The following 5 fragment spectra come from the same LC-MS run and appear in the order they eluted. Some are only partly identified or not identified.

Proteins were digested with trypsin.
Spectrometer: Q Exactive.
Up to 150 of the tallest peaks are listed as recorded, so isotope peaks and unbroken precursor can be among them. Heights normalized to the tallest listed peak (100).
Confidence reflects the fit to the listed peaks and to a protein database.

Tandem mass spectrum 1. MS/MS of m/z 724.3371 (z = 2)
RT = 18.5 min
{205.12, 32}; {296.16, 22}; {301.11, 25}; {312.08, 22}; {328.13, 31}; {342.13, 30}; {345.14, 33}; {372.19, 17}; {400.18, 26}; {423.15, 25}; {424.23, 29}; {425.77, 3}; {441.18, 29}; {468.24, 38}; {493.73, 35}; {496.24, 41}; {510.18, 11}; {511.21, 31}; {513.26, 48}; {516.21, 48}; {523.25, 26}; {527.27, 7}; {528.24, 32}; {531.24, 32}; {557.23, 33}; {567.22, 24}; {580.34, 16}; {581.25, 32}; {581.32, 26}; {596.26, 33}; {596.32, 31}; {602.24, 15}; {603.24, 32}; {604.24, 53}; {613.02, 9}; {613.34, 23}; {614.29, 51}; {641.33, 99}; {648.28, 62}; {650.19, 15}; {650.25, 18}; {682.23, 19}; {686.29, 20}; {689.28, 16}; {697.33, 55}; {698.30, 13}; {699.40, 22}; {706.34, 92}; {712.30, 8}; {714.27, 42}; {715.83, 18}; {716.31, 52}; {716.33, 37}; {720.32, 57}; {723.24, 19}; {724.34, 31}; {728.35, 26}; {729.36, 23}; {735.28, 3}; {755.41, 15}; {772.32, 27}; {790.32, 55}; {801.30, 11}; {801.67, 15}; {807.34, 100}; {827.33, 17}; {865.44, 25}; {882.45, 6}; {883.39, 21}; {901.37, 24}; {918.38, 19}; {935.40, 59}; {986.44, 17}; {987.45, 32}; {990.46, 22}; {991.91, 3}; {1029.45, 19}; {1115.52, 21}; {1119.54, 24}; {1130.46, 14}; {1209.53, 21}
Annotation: 372.19 -> a4, 400.18 -> b4, 496.24 -> b5-NH3, 513.26 -> b5, 531.24 -> y5-H2O, 641.33 -> b6, 715.83 -> p-NH3^2, 720.32 -> y7, 724.34 -> p^2, 728.35 -> b7, 729.36 -> b7 isotope, 790.32 -> y8-NH3, 807.34 -> y8, 918.38 -> y9-NH3, 935.40 -> y9, 986.44 -> b10, 1119.54 -> y11
Ranking:
1. VDNALQSGNSQESV (confidence 85%)
Monoisotopic mass: 1446.6587 Da
Precursor mass error: +0.7 ppm
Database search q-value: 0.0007
Measured neutral mass: 1446.660 Da

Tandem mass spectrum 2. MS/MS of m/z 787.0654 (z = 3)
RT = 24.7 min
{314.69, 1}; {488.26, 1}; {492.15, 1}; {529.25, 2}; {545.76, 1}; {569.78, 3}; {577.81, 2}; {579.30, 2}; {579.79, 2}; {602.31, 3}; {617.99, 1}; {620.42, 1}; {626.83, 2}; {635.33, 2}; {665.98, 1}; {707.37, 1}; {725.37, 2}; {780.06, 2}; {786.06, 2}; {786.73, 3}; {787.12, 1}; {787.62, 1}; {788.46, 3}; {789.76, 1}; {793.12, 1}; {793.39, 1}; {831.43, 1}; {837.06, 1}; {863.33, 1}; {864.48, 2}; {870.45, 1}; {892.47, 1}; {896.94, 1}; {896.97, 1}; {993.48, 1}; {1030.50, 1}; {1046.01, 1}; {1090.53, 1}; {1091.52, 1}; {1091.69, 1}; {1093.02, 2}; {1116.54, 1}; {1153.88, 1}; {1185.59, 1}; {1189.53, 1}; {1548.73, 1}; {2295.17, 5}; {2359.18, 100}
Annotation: 545.76 -> y9^2, 569.78 -> b10-H2O^2, 602.31 -> y10^2, 626.83 -> b11-NH3^2, 635.33 -> b11^2, 793.39 -> b7, 892.47 -> b8, 993.48 -> y8, 1030.50 -> y17-NH3^2, 1090.53 -> y9, 1185.59 -> y10-H2O, 2359.18 -> p
Ranking:
1. GQPREPQVYTLPPSREEM[Oxidation]TK (confidence 30%)
2. GQPREPQVYTLPP[Oxidation]SREEMTK (confidence 5%)
3. GQPREPQVYTLP[Oxidation]PSREEMTK (confidence 5%)
Measured neutral mass: 2358.174 Da

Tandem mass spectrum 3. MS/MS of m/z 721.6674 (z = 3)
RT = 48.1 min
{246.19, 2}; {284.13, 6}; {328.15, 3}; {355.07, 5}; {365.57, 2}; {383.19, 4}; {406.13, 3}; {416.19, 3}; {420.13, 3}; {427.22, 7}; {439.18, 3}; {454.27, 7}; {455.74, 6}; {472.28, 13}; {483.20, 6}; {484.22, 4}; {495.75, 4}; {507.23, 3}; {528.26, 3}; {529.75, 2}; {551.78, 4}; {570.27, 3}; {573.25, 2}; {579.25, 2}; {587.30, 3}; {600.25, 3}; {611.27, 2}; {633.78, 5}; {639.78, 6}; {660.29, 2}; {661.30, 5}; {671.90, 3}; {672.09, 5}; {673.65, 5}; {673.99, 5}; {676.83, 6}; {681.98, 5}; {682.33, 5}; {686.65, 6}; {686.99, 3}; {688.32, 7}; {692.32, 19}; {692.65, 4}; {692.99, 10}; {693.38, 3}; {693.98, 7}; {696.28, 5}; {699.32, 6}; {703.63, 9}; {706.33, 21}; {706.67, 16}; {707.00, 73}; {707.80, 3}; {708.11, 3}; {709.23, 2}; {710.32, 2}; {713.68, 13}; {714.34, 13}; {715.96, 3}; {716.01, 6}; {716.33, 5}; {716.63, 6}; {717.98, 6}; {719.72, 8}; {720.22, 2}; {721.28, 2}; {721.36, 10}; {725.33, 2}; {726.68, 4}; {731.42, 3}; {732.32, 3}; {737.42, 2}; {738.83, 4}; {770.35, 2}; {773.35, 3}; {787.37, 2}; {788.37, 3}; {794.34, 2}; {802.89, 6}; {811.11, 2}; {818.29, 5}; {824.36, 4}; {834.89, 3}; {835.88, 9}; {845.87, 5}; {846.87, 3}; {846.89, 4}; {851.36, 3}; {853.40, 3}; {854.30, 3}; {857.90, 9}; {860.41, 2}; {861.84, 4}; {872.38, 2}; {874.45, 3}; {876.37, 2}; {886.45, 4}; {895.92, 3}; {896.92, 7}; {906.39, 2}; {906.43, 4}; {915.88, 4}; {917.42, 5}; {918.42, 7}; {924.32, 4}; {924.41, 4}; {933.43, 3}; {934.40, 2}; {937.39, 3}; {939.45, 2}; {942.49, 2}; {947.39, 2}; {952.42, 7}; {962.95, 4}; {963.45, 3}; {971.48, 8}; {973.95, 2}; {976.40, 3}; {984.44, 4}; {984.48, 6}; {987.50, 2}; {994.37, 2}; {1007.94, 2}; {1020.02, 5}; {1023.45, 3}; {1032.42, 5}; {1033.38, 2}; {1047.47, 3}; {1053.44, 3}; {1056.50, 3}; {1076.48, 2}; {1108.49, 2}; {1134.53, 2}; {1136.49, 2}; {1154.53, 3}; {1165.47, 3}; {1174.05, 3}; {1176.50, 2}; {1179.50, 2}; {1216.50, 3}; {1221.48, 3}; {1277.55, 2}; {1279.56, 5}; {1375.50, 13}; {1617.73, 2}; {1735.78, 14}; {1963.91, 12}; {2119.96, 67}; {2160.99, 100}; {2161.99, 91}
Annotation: 328.15 -> b3, 427.22 -> b4, 439.18 -> y7^2, 454.27 -> y4-H2O, 472.28 -> y4, 528.26 -> b5, 570.27 -> y5-NH3, 587.30 -> y5, 787.37 -> b7, 886.45 -> b8, 918.42 -> y16^2, 973.95 -> y17-H2O^2, 1277.55 -> y11, 1617.73 -> y14-H2O
Ranking:
1. TPEVTC[Carbamidomethyl]VVVDVSHEDPEVK, carrying an aluminium ion in place of three protons (+23.958 Da) at an undetermined site (confidence 35%)
Measured neutral mass: 2161.980 Da

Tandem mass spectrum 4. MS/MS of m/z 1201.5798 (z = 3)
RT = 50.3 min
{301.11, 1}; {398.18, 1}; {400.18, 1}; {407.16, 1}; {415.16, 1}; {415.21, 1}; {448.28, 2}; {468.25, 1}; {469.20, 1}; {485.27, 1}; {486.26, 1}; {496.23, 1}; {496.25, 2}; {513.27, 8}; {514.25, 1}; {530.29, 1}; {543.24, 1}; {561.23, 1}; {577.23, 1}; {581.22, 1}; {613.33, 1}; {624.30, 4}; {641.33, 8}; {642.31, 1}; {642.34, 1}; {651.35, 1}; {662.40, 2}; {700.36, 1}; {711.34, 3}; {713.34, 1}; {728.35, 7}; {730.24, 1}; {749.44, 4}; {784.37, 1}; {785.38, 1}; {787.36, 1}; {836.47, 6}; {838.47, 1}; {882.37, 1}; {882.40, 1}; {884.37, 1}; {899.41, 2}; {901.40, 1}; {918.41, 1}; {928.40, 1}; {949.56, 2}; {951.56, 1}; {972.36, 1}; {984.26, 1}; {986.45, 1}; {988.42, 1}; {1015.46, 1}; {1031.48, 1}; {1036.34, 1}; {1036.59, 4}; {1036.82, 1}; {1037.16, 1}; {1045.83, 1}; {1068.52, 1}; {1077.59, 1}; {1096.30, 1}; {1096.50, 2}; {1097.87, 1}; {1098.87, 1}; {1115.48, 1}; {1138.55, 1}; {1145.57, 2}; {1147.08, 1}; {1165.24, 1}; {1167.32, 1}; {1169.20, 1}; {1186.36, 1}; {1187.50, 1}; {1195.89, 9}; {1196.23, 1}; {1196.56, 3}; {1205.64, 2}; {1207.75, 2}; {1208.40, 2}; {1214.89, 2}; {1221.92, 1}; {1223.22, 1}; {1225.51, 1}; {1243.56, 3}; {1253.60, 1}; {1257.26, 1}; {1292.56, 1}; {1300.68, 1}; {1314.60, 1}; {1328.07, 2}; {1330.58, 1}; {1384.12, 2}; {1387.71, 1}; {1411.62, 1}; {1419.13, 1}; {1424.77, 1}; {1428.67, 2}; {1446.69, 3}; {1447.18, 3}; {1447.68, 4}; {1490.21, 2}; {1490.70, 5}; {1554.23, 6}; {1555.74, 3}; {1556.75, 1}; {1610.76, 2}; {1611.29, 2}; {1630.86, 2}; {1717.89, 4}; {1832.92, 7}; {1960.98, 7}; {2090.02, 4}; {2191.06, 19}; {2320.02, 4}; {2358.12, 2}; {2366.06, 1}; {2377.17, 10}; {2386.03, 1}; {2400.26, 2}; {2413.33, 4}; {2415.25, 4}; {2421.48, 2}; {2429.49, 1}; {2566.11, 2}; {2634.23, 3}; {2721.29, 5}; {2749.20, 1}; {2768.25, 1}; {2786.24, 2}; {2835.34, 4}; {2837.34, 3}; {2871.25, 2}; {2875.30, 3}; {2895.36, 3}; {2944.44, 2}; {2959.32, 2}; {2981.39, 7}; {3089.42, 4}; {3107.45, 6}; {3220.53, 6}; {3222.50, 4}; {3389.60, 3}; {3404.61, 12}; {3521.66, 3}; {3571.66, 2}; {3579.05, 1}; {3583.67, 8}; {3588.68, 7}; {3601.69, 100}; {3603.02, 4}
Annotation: 448.28 -> y4, 468.25 -> a5, 496.25 -> b5, 624.30 -> b6, 642.34 -> y12-NH3^2, 662.40 -> y6, 711.34 -> b7, 749.44 -> y7, 836.47 -> y8, 882.40 -> b9, 949.56 -> y9, 1036.59 -> y10, 1145.57 -> y21^2, 1195.89 -> p-NH3^3, 1196.23 -> p-NH3^3 isotope, 1196.56 -> p-NH3^3 2nd isotope, 1253.60 -> y23^2, 1384.12 -> b26^2, 1419.13 -> b27-NH3^2, 1446.69 -> y27^2, 1447.18 -> y27^2 isotope, 1447.68 -> y27^2 2nd isotope, 1490.21 -> y28^2, 1554.23 -> y29^2, 1610.76 -> y30^2, 1630.86 -> y15, 1717.89 -> y16, 1832.92 -> y17, 1960.98 -> y18, 2090.02 -> y19, 2191.06 -> y20, 2377.17 -> y22, 2386.03 -> b23-H2O, 2634.23 -> y24, 2721.29 -> y25, 2749.20 -> b26-H2O, 2835.34 -> y26, 2875.30 -> y27-NH3, 3089.42 -> y29-H2O, 3107.45 -> y29, 3220.53 -> y30
Ranking:
1. VDN[Ammonia-loss]ALQSGNSQESVTEQDSKDSTYSLSSTLTLSK (confidence 70%)
Measured neutral mass: 3601.718 Da

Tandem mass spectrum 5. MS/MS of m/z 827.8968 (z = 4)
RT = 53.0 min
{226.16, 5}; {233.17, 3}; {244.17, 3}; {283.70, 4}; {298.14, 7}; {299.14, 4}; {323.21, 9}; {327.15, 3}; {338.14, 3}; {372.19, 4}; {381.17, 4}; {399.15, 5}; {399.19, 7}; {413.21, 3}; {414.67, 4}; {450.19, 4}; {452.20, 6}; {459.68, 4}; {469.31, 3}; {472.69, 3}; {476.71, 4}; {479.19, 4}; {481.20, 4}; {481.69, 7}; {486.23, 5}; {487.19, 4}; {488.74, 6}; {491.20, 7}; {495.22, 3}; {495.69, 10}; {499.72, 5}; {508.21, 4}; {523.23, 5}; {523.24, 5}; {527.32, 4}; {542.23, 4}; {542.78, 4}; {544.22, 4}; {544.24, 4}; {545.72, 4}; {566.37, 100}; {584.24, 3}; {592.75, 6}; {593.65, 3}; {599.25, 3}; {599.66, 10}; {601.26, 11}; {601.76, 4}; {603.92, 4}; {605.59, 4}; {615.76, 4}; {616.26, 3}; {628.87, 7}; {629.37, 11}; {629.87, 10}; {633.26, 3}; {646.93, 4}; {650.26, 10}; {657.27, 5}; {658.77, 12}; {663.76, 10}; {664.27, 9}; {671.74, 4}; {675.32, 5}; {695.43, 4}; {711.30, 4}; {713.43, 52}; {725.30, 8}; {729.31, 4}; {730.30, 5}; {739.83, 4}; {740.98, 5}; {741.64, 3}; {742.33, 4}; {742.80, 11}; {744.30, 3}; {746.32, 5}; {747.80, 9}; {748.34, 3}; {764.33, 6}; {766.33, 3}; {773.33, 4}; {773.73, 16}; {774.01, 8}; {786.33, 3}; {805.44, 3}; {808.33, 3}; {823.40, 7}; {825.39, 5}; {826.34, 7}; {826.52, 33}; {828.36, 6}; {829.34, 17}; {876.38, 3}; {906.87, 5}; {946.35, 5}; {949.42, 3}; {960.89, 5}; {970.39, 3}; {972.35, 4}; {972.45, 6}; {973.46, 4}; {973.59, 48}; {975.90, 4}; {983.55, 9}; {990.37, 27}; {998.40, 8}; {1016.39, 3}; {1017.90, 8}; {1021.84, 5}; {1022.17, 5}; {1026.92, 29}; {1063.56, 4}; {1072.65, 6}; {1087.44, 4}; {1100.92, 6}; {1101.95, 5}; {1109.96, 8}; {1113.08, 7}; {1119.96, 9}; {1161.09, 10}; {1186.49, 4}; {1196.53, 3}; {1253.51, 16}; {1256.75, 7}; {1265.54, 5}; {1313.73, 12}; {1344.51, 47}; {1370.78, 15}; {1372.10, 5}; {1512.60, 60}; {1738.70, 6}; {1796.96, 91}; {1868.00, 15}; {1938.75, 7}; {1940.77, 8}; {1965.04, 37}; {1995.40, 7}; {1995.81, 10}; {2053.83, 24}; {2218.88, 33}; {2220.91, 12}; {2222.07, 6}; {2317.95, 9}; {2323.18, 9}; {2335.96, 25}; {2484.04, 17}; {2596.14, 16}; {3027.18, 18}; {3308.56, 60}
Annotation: nothing assigned
Ranking: not identified
Measured neutral mass: 3307.558 Da